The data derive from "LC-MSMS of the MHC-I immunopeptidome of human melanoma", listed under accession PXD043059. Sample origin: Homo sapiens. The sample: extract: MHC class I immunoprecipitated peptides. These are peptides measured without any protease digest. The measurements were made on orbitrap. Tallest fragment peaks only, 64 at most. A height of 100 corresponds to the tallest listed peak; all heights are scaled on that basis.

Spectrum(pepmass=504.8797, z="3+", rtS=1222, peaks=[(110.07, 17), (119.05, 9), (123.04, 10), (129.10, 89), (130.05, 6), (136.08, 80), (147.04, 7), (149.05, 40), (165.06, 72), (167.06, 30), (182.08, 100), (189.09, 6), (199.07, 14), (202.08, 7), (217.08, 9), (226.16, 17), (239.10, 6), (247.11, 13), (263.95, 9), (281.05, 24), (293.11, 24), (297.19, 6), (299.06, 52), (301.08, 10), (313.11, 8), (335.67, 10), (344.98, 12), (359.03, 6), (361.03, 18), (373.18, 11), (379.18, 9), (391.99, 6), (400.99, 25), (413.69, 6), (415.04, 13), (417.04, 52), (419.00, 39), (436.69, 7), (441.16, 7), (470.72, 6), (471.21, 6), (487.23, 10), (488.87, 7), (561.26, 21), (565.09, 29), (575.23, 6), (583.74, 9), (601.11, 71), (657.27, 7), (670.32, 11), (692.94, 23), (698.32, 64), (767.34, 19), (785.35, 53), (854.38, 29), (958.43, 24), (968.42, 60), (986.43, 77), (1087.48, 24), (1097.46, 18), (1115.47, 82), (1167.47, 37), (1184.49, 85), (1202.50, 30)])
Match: RTDSTHSSNESEY (prob. 0.99)
Modifications: none
Elemental formula: C59H89N19O28
Calculated monoisotopic mass: 1511.6124 Da
Precursor error: +3.2 ppm
Intensity explained: 51%
Bond coverage: 9 of 12
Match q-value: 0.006
Observed mass: 1511.617 Da
Residues whose order the peaks leave open: R1-D3, S4-T5
Ions assigned:
136.08: imm Y
182.08: y(1)
189.09: ST internal
199.07: TD-H2O internal
202.08: SN internal
217.08: TD internal
293.11: y(2)-H2O
373.18: b(3)
436.69: b(8)^2
561.26: b(5)
657.27: b(12)-H2O^2
670.32: a(6)
698.32: b(6)
767.34: b(7)-H2O
785.35: b(7)
854.38: b(8)-H2O
958.43: a(9)
968.42: b(9)-H2O
986.43: b(9)
1087.48: a(10)
1097.46: b(10)-H2O
1115.47: b(10)
1184.49: b(11)-H2O
1202.50: b(11)